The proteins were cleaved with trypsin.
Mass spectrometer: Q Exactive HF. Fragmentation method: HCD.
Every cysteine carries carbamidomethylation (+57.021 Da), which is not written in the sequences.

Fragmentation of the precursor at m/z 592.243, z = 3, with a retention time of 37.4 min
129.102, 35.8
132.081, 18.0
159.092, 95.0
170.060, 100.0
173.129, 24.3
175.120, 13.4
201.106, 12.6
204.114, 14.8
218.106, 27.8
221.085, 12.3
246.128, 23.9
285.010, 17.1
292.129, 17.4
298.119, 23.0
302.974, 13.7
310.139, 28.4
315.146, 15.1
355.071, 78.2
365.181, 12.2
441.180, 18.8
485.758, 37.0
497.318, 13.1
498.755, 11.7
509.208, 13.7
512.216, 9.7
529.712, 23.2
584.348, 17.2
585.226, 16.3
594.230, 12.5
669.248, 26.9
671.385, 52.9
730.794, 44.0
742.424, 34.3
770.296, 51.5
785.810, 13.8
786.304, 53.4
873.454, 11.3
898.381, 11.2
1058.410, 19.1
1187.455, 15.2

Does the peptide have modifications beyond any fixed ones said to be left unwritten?
No, there is none to report.

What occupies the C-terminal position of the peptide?
R, that is, arginine.

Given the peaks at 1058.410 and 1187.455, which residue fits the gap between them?
A difference of 129.045 is observed; it matches glutamate (E), residue mass 129.043.

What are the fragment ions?
175.120 is y1 +R | 509.208 is y4 +SSC | 669.248 is y5 +C | 770.296 is y6 +T | 898.381 is y7 +K | 1058.410 is y8 +C | 529.712 is y8(2+) | 1187.455 is y9 +E | 594.230 is y9(2+) | 730.794 is y11(2+) +CI | 315.146 is b2 +WQ | 441.180 is y7-17(2+) | 585.226 is y9-18(2+) | 785.810 is y12-18(2+) | 786.304 is y12-17(2+) | 298.119 is b2-17 | 159.092 is immonium W

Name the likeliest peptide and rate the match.
WQCIECKTCSSCR
Conf.: 99%

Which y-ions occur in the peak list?
y1, y4, y5, y6, y7, y8, y9 and y11.

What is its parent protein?
Histone acetyltransferase KAT6A (KAT6A, Q92794), residues 257 to 269.